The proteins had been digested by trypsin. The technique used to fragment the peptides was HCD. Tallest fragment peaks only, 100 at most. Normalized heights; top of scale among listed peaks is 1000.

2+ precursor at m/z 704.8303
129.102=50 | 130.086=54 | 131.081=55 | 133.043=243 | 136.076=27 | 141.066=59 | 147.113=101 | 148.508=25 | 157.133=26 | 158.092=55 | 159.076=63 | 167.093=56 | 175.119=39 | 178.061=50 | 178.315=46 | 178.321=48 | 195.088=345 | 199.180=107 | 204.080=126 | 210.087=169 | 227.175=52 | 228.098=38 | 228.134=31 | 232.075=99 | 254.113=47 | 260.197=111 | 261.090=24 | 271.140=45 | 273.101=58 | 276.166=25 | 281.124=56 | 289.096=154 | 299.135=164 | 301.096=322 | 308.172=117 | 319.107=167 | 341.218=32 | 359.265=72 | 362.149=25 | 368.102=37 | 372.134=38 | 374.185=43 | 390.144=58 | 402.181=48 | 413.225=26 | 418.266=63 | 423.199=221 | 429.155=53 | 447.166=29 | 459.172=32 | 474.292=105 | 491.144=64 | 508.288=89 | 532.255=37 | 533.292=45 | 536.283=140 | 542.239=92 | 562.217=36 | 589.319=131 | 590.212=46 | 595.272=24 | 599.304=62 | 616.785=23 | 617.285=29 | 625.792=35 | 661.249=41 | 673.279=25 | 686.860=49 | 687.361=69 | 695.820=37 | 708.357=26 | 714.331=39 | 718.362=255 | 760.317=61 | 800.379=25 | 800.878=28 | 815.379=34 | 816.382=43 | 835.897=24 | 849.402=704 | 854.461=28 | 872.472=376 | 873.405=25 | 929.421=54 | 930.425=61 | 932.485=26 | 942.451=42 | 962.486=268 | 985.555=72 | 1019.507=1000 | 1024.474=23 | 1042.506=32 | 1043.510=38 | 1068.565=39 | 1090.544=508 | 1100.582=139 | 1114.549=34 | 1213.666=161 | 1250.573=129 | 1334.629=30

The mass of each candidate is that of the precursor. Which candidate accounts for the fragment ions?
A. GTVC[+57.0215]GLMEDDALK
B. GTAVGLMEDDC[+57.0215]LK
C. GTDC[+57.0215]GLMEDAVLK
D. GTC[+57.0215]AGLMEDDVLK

GTC[+57.0215]AGLMEDDVLK, option D. Per candidate, the matched b and y ions number 5 for A, 5 for B, 6 for C and 16 for D.

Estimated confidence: strong
Ions assigned: 1019.51: y9, 849.40: y7, 1090.54: y10, 301.10: b3-H2O, 962.49: y8, 718.36: y6, 133.04: Imm-C(cam), 319.11: b3, 289.10: internal C[+57.0215]AG, 589.32: y5, 1250.57: y11, 204.08: internal C[+57.0215]A-CO, 260.20: y2, 474.29: y4, 147.11: y1, 232.08: internal C[+57.0215]A, 542.24: b6-H2O, 359.27: y3, 491.14: internal MEDD, 159.08: b2, 141.07: b2-H2O, 390.14: b4, 131.08: a2, 130.09: y1-NH3, 429.16: b5-H2O, 129.10: y1-H2O, 402.18: internal C[+57.0215]AGL, 372.13: b4-H2O, 695.82: p-H2O++, 625.79: y11++, 459.17: internal EDDV, 617.29: y11-H2O++ isotope, 447.17: b5, 673.28: b7-H2O, 362.15: a4, 261.09: internal ME, 616.79: y11-H2O++